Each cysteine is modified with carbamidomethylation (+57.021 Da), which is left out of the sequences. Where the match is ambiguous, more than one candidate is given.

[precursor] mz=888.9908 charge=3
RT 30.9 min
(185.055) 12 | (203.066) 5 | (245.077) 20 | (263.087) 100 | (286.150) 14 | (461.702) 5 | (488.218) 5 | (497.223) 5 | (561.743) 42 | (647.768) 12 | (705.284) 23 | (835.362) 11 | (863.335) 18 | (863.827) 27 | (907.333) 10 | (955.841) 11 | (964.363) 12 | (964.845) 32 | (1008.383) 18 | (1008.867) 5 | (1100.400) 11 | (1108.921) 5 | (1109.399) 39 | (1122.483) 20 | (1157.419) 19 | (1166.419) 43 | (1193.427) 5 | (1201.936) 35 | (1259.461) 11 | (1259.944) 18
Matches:
#1 ERPEHADSAEGDDSN(+0.98)DSDSSDNADE: 85%
Modified residues: deamidation on N15; Elemental formula: C99H145N31O56; Theoretical neutral mass: 2663.9451 Da; Intensity explained: 93%; Cleavages seen: 15 of 24; Source protein: Small ribosomal subunit protein bS6 (rpsF, Q88DE8); Position in protein: 117-141; Protein's organism: Pseudomonas putida; Observed mass: 2663.951 Da
Annotation: 185.055 int DS-H2O, 203.066 int DS, 245.077 y2-H2O, 263.087 y2, 286.150 b2, 461.702 b8++, 488.218 b9-H2O++, 497.223 b9++, 561.743 b10++, 647.768 b12++, 705.284 b13++, 835.362 b7, 863.827 b16++, 907.333 b17++, 955.841 b18-H2O++, 964.845 b18++, 1008.383 b19++, 1100.400 b21-H2O++, 1109.399 b21++, 1122.483 b10, 1157.419 b22-H2O++, 1166.419 b22++, 1193.427 b23-NH3++, 1201.936 b23++, 1259.461 b24++, 1259.944 y24-NH3++

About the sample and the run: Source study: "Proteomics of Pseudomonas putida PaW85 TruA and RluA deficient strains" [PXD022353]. In terms of species, the sample is from Pseudomonas putida KT2440. Sample details: strain: PaW85 (KT2440 isogenic); material: whole cells; genotype: truA deletion; medium: M9 glucose + casamino acids; time: mid-log phase. Enzyme: trypsin. The instrument used was LTQ Orbitrap XL.